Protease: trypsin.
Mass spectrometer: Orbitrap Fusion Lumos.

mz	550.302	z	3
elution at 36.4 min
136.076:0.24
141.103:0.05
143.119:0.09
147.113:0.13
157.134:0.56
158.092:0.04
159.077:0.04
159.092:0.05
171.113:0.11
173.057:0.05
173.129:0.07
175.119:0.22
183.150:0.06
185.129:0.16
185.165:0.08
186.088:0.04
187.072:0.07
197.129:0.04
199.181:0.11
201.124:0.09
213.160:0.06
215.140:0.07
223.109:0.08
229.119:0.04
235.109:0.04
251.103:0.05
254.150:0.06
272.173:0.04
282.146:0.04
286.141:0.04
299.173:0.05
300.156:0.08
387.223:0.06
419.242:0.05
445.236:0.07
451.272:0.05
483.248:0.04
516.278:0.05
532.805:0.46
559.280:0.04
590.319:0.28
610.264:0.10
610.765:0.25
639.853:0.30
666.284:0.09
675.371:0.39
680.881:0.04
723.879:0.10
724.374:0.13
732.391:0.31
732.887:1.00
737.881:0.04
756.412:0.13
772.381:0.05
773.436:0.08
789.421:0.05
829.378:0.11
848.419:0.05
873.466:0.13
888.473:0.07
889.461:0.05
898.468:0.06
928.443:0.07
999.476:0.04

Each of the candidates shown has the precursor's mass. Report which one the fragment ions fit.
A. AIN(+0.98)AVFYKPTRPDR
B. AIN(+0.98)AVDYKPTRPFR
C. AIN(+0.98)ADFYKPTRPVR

Answer B: AIN(+0.98)AVDYKPTRPFR. Looking at matched b and y ions, we get 9 for A, 13 for B and 8 for C.

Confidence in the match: 0.95
Assigned peaks: y1 (175.119); y3 (419.242); y6 (773.436); y6++ (387.223); y7++ (451.272); y8++ (532.805); y9++ (590.319); y10++ (639.853); y11++ (675.371); y12++ (732.887); y13++ (789.421); b2 (185.129); b3 (300.156); y1-NH3 (158.092); y6-NH3 (756.412); y12-H2O++ (723.879); y12-NH3++ (724.374); b3-H2O (282.146); a2 (157.134); internal AV-CO (143.119); internal N(+0.98)A-CO (159.077); internal AV (171.113); internal N(+0.98)A (187.072); internal IN(+0.98)-CO (201.124); internal IN(+0.98) (229.119); internal N(+0.98)AV (286.141); immonium Y (136.076)